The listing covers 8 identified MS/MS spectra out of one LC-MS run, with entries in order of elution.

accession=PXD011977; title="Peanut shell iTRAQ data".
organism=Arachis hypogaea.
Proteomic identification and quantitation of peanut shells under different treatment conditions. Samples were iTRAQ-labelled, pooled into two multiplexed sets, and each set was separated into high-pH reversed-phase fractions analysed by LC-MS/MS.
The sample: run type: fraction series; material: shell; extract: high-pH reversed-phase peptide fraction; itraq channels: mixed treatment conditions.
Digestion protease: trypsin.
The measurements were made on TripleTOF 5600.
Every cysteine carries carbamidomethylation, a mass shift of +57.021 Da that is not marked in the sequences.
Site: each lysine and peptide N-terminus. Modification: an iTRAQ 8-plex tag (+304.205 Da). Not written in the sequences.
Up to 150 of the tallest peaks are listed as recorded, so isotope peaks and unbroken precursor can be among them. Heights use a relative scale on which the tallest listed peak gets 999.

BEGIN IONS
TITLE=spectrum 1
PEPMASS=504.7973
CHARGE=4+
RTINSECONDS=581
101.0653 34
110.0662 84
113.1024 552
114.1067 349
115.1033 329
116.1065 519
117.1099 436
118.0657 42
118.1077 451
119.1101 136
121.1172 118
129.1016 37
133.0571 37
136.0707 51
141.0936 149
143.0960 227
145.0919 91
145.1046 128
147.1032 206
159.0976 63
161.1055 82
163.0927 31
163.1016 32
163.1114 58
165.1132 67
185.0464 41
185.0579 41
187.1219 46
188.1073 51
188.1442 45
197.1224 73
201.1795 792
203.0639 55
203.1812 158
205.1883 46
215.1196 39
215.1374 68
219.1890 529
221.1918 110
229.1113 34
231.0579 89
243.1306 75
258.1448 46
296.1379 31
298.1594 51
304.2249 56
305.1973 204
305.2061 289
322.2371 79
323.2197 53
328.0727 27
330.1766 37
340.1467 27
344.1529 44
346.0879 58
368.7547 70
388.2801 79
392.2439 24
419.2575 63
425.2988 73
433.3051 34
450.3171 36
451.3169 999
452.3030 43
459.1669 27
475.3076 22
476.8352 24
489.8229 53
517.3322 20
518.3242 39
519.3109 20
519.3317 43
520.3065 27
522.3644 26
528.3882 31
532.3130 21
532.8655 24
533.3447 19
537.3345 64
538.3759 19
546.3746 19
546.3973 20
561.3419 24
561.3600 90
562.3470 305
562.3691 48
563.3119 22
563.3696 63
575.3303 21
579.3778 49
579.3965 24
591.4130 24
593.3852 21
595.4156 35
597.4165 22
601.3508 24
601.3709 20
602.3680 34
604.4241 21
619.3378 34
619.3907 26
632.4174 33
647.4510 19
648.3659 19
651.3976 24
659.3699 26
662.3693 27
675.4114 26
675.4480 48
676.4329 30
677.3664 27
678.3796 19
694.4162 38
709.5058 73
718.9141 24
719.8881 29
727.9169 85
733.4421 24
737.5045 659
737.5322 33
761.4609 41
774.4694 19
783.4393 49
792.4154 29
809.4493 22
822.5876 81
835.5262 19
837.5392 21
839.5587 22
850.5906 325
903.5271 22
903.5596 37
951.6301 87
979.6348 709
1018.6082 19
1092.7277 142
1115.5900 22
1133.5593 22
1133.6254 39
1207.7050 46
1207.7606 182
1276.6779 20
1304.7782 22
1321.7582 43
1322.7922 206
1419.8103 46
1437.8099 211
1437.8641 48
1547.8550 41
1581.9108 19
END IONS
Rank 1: KLEIDDDQK - 99%
Fragment matches:
451.32,y1
579.38,y2
694.42,y3
809.45,y4
737.50,b1
850.59,b2
979.63,b3
1092.73,b4
1207.76,b5
1322.79,b6
1437.81,b7
783.44,b8²⁺
562.35,y2-NH3
677.37,y3-NH3
792.42,y4-NH3
1304.78,b6-H2O
1419.81,b7-H2O
1547.86,b8-H2O
709.51,a1
822.59,a2
951.63,a3
346.09,internal DDD
113.10,reporter ion
114.11,reporter ion
115.10,reporter ion
116.11,reporter ion
117.11,reporter ion
118.11,reporter ion
119.11,reporter ion
121.12,reporter ion

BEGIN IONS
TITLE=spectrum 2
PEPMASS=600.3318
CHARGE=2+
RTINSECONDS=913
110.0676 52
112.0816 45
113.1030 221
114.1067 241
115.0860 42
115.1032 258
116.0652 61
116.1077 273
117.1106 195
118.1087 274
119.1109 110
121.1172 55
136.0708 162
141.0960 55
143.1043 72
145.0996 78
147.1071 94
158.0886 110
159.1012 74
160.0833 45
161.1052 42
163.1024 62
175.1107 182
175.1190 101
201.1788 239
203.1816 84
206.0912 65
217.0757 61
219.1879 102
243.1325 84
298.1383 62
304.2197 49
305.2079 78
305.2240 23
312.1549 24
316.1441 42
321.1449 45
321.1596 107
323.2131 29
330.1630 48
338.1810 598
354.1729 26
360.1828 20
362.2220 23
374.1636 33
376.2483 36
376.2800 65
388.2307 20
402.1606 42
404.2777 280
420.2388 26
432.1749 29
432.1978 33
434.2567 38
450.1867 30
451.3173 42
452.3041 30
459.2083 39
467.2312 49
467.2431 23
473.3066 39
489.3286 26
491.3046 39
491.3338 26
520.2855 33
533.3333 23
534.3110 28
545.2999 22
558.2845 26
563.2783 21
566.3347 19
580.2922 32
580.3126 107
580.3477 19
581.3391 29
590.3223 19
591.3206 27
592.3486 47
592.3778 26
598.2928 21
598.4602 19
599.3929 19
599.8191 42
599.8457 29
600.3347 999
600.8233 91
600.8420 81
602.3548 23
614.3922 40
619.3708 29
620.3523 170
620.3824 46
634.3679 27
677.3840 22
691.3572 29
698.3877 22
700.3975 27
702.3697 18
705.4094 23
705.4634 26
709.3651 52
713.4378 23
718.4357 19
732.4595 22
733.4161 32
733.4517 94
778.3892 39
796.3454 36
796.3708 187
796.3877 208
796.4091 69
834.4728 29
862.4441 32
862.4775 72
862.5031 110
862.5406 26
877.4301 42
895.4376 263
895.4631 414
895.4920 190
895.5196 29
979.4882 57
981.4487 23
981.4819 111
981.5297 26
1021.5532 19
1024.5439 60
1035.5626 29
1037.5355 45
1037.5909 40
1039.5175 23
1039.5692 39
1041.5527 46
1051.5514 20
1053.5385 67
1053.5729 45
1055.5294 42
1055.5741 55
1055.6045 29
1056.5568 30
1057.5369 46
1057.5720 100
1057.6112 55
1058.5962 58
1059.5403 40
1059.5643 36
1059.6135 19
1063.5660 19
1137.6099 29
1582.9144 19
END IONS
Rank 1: VSELEYR - 95%
Fragment matches:
175.12,y1
338.18,y2
467.23,y3
580.31,y4
709.37,y5
796.39,y6
404.28,b1
491.30,b2
620.35,b3
733.45,b4
862.48,b5
321.16,y2-NH3
563.28,y4-NH3
473.31,b2-H2O
602.35,b3-H2O
376.28,a1
591.32,parent-H2O²⁺
600.33,parent²⁺
459.21,internal SELE
113.10,reporter ion
114.11,reporter ion
115.10,reporter ion
116.11,reporter ion
117.11,reporter ion
118.11,reporter ion
119.11,reporter ion
121.12,reporter ion
600.84,parent²⁺ M+1

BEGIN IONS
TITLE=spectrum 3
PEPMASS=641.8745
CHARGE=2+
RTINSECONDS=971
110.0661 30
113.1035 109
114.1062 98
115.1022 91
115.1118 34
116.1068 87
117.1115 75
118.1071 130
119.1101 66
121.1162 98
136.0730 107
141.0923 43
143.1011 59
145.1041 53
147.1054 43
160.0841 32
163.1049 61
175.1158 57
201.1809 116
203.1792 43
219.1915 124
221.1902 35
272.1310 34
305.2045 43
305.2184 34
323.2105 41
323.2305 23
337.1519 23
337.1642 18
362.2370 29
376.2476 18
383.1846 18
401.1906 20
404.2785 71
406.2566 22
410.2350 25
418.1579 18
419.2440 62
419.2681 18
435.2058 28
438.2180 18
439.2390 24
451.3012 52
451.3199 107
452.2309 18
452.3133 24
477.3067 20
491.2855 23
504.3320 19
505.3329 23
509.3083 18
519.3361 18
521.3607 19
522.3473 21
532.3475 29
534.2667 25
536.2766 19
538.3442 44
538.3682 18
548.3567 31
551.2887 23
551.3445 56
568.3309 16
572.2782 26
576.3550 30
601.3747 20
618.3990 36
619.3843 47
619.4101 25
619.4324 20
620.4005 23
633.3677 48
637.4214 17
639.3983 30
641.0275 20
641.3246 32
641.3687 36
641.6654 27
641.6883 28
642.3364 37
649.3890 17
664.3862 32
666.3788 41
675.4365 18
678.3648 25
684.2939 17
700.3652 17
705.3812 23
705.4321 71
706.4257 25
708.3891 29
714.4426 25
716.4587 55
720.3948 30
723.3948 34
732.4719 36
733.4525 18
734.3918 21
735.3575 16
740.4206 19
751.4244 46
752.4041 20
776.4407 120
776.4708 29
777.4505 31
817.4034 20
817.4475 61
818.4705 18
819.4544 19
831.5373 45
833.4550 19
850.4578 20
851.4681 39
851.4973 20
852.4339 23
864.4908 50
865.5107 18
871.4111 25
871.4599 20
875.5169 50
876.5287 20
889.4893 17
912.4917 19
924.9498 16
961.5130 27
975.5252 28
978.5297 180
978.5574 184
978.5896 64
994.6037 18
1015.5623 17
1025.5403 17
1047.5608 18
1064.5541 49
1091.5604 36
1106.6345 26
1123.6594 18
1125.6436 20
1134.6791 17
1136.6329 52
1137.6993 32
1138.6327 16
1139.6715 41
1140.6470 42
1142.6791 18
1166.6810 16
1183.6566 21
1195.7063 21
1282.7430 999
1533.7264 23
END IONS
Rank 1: NLSIVYNR - 90%
Fragment matches:
175.12,y1
452.23,y3
551.29,y4
664.39,y5
751.42,y6
864.49,y7
419.27,b1
532.35,b2
619.38,b3
732.47,b4
831.54,b5
994.60,b6
272.13,y2-NH3
435.21,y3-NH3
534.27,y4-NH3
734.39,y6-NH3
601.37,b3-H2O
714.44,b4-H2O
633.37,parent-NH3²⁺
136.07,imm(Y)
305.22,intact tag
113.10,reporter ion
114.11,reporter ion
115.10,reporter ion
115.11,reporter ion
116.11,reporter ion
117.11,reporter ion
118.11,reporter ion
119.11,reporter ion
121.12,reporter ion

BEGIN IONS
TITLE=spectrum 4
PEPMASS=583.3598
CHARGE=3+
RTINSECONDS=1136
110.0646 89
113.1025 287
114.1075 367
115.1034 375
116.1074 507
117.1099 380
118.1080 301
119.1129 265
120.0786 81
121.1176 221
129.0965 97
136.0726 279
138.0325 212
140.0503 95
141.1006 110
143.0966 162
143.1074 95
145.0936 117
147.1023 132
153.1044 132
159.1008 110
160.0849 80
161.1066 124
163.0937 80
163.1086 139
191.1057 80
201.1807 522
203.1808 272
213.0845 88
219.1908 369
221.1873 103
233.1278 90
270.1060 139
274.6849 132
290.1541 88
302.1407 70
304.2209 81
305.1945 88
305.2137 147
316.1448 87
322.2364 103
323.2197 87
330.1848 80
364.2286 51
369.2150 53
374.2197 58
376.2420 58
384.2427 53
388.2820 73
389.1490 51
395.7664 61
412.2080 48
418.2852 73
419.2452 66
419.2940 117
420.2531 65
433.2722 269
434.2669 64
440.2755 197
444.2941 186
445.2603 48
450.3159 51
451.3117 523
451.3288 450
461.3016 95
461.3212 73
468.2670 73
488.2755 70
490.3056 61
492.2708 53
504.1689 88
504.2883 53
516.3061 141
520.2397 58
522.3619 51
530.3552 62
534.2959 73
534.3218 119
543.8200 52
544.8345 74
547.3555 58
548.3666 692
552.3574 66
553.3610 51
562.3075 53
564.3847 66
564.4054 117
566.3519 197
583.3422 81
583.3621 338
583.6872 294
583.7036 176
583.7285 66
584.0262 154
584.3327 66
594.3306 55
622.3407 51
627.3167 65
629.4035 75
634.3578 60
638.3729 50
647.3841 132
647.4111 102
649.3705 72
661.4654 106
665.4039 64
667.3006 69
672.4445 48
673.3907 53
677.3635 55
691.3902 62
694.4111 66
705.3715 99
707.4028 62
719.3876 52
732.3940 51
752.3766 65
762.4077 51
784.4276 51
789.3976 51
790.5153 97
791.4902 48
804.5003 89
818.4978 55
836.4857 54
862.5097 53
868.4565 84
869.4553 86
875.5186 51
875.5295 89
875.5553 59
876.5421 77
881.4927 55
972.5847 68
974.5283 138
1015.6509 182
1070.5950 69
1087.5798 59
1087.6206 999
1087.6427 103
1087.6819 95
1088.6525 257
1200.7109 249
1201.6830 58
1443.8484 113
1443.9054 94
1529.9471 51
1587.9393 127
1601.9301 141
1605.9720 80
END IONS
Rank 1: RPLFGPDLPK - 90%
Fragment matches:
451.31,y1
548.37,y2
274.68,y2²⁺
661.47,y3
461.32,b1
818.50,b4
875.53,b5
972.58,b6
1087.62,b7
1200.71,b8
649.37,b9²⁺
530.36,y2-H2O
1070.60,b7-NH3
790.52,a4
270.11,internal GPD
113.10,reporter ion
114.11,reporter ion
115.10,reporter ion
116.11,reporter ion
117.11,reporter ion
118.11,reporter ion
119.11,reporter ion
121.12,reporter ion

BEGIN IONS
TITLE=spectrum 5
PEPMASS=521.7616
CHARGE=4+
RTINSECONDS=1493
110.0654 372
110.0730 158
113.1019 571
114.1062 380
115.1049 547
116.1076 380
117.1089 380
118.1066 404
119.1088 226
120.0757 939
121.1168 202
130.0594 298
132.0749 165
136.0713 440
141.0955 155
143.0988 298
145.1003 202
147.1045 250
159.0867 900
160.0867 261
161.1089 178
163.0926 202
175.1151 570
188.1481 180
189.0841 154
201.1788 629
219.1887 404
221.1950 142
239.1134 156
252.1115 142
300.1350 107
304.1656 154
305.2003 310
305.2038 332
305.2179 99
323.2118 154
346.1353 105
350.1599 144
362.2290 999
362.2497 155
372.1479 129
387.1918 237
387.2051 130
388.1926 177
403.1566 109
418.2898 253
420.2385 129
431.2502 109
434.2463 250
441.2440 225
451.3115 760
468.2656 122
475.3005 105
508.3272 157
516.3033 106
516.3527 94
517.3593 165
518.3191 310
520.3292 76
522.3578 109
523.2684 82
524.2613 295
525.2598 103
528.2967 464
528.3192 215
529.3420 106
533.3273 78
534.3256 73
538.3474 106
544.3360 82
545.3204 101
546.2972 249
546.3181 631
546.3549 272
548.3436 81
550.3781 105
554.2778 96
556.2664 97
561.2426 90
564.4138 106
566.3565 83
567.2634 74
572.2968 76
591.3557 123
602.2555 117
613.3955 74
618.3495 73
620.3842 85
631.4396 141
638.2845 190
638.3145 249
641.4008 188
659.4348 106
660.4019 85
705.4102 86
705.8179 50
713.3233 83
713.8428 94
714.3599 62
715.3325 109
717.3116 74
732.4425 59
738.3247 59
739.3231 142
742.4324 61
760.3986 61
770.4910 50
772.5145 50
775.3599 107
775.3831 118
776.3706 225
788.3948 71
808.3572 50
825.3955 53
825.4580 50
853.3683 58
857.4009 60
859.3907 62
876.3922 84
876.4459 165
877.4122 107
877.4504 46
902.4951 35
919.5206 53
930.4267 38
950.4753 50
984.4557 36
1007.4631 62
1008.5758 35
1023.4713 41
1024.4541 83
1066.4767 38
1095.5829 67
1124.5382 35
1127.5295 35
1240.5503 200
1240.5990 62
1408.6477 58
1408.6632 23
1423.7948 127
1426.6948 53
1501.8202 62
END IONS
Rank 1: GPSIWDTFTHNHPDR - 99%
Fragment matches:
387.21,y3
524.26,y4
775.36,y6
876.39,y7
1023.47,y8
1124.54,y9
713.32,y11²⁺
362.23,b1
546.32,b3
859.39,y7-NH3
528.32,b3-H2O
641.40,b4-H2O
518.32,a3
110.07,imm(H)
113.10,reporter ion
114.11,reporter ion
115.10,reporter ion
116.11,reporter ion
117.11,reporter ion
118.11,reporter ion
119.11,reporter ion
121.12,reporter ion
525.26,y4 M+1

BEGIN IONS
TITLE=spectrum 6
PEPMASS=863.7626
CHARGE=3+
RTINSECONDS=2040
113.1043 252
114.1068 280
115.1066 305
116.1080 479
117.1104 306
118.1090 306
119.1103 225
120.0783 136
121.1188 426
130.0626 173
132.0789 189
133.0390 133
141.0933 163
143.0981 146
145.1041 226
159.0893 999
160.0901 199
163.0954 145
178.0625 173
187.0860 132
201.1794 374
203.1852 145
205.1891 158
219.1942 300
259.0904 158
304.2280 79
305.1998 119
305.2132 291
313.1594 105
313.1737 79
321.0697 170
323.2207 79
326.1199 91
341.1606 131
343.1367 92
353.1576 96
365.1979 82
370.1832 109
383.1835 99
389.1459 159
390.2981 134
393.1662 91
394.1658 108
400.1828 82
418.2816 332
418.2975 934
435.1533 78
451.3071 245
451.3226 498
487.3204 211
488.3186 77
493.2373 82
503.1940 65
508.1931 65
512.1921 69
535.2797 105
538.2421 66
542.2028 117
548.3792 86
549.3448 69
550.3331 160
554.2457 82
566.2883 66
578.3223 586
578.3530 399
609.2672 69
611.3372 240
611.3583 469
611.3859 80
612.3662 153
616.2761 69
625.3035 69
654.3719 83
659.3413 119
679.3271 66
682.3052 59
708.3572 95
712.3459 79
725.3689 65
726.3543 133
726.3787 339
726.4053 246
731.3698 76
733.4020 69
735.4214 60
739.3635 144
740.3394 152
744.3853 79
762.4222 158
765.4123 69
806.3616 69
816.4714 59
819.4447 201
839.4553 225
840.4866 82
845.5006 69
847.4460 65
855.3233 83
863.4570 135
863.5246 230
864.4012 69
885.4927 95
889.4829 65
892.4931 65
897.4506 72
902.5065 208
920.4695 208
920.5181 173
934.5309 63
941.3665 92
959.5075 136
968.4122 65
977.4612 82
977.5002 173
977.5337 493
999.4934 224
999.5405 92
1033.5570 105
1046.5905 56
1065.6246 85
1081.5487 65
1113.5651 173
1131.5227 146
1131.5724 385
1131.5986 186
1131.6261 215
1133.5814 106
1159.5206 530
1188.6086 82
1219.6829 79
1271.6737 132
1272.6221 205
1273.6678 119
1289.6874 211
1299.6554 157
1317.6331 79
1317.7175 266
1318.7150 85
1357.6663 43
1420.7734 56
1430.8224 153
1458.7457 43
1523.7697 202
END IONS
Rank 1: ICPSGTGPGWICCLDCK - 99%
Fragment matches:
451.32,y1
611.36,y2
726.38,y3
839.46,y4
999.49,y5
1159.52,y6
1272.62,y7
418.30,b1
578.32,b2
762.42,b4
819.44,b5
920.47,b6
977.50,b7
1131.57,b9
1317.63,b10
708.36,y3-H2O
959.51,b7-H2O
1113.57,b9-H2O
1299.66,b10-H2O
390.30,a1
550.33,a2
892.49,a6
341.16,internal PGW
400.18,internal PSGTG
159.09,imm(W)
305.21,intact tag
113.10,reporter ion
114.11,reporter ion
115.11,reporter ion
116.11,reporter ion
117.11,reporter ion
118.11,reporter ion
119.11,reporter ion
121.12,reporter ion
612.37,y2 M+1

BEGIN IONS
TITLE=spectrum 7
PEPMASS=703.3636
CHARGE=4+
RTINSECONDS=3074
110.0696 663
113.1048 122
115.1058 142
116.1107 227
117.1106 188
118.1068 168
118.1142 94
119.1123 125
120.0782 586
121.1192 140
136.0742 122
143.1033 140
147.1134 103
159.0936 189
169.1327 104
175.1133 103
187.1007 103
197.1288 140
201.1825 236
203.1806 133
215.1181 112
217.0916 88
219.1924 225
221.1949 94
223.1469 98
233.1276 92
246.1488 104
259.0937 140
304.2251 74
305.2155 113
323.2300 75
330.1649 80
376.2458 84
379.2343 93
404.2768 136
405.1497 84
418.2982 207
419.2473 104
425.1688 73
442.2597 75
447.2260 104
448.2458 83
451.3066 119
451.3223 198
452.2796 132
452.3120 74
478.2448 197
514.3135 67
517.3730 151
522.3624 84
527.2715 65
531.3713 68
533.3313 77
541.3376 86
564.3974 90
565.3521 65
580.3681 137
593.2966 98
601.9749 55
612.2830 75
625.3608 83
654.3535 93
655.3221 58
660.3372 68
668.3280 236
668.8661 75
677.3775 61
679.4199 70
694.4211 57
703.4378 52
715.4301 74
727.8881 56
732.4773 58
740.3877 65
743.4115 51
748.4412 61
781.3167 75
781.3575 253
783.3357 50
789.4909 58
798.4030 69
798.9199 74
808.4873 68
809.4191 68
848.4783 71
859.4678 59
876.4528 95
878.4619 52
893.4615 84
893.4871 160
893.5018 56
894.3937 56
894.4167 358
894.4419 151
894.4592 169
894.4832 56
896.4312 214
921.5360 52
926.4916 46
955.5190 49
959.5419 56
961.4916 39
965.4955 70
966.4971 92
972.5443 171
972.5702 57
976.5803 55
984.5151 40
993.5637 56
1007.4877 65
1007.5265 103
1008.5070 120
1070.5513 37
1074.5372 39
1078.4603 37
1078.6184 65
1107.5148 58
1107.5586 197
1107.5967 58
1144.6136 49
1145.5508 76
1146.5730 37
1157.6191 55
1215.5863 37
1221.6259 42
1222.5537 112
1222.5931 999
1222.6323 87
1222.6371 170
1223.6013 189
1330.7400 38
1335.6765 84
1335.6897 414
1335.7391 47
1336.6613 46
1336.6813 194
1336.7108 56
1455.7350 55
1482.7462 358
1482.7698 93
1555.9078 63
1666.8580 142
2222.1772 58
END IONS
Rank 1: RESTDVDDLFIAHIIGMDTMAR - 99%
Fragment matches:
478.24,y4
894.42,y8
1007.49,y9
1215.59,y11
677.38,b3
893.46,b5
447.23,b5²⁺
1107.56,b7
1222.59,b8
1335.68,b9
668.33,b9²⁺
1482.75,b10
798.40,b11²⁺
1666.86,b12
601.97,b13³⁺
876.45,b5-NH3
110.07,imm(H)
113.10,reporter ion
115.11,reporter ion
116.11,reporter ion
117.11,reporter ion
118.11,reporter ion
118.11,reporter ion
119.11,reporter ion
121.12,reporter ion
1223.60,b8 M+1

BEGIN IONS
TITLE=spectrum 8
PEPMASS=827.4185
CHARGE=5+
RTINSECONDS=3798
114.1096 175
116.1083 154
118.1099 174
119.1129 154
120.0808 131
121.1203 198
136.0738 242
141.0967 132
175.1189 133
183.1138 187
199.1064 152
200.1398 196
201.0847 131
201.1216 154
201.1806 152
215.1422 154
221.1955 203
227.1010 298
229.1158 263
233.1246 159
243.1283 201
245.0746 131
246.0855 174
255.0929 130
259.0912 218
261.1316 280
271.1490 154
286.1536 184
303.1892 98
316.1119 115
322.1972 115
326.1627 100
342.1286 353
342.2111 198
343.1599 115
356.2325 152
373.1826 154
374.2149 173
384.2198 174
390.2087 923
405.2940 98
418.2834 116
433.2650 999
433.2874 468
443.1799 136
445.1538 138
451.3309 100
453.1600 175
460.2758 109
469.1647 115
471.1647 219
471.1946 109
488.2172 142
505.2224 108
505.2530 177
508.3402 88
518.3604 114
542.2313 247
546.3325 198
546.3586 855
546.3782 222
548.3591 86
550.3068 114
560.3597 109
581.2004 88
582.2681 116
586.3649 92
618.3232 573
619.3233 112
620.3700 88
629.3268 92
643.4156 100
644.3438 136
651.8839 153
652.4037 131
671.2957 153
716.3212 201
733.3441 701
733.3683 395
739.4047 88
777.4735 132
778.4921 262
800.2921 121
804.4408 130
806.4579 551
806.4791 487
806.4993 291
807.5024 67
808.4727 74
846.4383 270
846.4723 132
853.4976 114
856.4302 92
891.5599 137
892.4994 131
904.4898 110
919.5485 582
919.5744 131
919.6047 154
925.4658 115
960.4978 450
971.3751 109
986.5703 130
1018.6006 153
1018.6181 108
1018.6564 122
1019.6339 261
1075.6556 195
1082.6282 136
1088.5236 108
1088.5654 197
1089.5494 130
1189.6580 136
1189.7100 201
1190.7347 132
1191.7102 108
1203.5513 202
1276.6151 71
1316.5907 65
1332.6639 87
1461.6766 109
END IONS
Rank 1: QLPYLVGNIVEILEMNPEDEAEEDGANIDLDSQR - 90%
Fragment matches:
175.12,y1
390.21,y3
618.32,y5
733.34,y6
846.44,y7
1088.52,y10
1203.55,y11
433.27,b1
546.36,b2
643.42,b3
806.48,b4
919.55,b5
1018.62,b6
1075.66,b7
1189.71,b8
286.15,y2-NH3
373.18,y3-NH3
488.22,y4-NH3
716.32,y6-NH3
518.36,a2
891.56,a5
316.11,internal DEA
342.13,internal PED
343.16,internal NID
445.15,internal EDEA
644.34,internal PYLVGN
136.07,imm(Y)
114.11,reporter ion
116.11,reporter ion
118.11,reporter ion
119.11,reporter ion
121.12,reporter ion
619.32,y5 M+1